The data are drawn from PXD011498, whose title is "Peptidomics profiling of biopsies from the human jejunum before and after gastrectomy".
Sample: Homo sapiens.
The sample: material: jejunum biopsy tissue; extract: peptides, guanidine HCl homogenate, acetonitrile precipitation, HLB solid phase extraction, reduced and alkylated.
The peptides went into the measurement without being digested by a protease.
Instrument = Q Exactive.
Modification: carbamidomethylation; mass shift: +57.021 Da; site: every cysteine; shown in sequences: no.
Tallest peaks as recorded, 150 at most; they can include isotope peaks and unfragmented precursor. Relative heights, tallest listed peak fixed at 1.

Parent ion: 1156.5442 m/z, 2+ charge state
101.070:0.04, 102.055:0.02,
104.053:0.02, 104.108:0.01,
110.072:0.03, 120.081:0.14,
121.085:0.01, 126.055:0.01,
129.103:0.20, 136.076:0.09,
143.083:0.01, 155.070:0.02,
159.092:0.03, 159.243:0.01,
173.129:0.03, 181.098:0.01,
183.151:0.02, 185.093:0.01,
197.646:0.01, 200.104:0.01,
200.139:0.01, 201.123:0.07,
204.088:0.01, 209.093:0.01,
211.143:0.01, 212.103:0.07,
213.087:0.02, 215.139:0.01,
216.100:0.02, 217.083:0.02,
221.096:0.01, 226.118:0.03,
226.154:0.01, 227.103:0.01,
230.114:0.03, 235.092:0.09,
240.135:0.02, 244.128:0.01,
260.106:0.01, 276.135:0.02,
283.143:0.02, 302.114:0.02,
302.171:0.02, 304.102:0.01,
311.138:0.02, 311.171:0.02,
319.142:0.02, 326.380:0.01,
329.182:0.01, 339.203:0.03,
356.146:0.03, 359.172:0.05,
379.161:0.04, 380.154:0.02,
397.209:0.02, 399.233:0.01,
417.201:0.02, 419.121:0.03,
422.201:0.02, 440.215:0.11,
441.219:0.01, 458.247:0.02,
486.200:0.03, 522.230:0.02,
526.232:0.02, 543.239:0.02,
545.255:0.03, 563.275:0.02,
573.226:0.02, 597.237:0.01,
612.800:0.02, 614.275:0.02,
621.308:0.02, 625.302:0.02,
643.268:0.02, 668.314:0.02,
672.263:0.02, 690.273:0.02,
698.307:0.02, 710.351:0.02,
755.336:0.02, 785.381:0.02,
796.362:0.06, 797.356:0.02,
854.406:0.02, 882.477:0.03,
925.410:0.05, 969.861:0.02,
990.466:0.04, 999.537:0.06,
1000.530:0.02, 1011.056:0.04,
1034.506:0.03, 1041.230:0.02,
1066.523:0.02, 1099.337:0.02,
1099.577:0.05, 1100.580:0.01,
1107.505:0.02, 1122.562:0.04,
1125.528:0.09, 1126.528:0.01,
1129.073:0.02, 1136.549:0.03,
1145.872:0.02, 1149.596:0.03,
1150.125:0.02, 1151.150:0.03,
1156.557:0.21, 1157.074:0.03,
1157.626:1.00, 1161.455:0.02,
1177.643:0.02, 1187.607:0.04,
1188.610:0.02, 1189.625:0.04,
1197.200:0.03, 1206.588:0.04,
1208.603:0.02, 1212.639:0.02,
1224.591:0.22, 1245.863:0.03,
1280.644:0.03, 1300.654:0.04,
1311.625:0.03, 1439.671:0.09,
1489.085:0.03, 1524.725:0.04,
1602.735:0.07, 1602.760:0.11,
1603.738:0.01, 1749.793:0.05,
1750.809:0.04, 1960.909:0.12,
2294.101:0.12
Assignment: [Gln->pyro-Glu]-QAKEPCVESLVSQYFQTVTD (0.99)
PTMs: cyclisation to pyroglutamate on the N-terminus; Molecular formula: C101H154N24O36S; Mass error: +2.6 ppm; Share of listed intensity explained: 31%; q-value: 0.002; Protein: Apolipoprotein A-II (APOA2, P02652); Position in protein: 24-43; Organism: Homo sapiens
Peak assignments:
235.092	y_2
563.275	y_5
1300.654	y_11
311.171	b_3
440.215	b_4
796.362	b_7
925.410	b_8
1125.528	b_10
1224.591	b_11
612.800	b_11++
1311.625	b_12
1439.671	b_13
1602.735	b_14
1749.793	b_15
217.083	y_2-H2O
417.201	y_4-H2O
545.255	y_5-H2O
422.201	b_4-H2O
1107.505	b_10-H2O
1206.588	b_11-H2O
1960.909	b_17-H2O
302.171	internal TVT
329.182	internal AKE
379.161	internal SQY
486.200	internal EPCV
526.232	internal SQYF
101.070	imm(Q)
102.055	imm(E)
120.081	imm(F)
136.076	imm(Y)
121.085	imm(F) M+1
441.219	b_4 M+1
1126.528	b_10 M+1
1603.738	b_14 M+1
1750.809	b_15 M+1